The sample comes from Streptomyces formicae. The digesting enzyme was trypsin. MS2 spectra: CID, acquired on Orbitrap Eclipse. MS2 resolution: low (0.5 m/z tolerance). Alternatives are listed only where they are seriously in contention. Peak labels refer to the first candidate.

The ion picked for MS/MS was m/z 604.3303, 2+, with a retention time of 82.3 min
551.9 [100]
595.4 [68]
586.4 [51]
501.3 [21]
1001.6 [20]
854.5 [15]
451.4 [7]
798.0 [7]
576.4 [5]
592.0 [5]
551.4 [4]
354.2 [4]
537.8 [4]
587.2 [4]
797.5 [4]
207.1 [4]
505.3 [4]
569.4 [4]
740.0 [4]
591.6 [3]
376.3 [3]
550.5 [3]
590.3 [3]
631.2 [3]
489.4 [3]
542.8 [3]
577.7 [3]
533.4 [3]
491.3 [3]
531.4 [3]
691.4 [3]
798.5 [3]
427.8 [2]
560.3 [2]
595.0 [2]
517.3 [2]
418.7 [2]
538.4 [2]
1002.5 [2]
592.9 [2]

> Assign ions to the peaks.
207.1 = y2 +TS; 354.2 = y3 +F; 517.3 = y4 +Y; 376.3 = b1 +[TMTpro]-A; 489.4 = b2 +L; 590.3 = b3 +T; 691.4 = b4 +T; 854.5 = b5 +Y; 1001.6 = b6 +F; 595.4 = precursor-H2O^2; 1002.5 = b6 iso1

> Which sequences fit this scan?
[TMTpro]-ALTTYFTS (0.99)

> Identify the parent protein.
Neutral metalloproteinase (KY5_0630c, A0A291Q2C1), residues 497 to 504.

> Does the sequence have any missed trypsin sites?
Zero.

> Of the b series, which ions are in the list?
b1, b2, b3, b4, b5 and b6.